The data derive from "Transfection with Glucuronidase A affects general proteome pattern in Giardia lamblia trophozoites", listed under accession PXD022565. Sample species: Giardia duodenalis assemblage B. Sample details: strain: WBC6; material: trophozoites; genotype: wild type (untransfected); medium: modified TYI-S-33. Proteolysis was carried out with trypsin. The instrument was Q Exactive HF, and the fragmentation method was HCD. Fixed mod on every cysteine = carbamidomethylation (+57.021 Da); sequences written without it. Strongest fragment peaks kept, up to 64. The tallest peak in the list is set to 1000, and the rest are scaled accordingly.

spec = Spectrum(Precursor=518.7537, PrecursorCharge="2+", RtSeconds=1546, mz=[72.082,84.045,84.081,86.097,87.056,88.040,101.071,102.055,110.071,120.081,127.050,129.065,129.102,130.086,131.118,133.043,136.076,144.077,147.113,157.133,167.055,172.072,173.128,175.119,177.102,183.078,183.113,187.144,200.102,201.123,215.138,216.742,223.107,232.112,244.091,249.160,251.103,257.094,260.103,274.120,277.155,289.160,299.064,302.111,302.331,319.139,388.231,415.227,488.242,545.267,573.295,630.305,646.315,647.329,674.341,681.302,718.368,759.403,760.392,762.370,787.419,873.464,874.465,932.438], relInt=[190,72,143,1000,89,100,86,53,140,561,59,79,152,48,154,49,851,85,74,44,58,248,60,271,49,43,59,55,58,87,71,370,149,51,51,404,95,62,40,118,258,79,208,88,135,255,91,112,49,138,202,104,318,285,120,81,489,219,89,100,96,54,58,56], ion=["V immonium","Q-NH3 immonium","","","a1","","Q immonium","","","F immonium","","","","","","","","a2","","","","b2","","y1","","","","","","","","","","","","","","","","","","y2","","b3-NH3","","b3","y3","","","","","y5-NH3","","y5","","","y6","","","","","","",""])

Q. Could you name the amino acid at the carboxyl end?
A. Arginine, i.e. R.

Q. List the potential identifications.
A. NGFAQMVNR 99%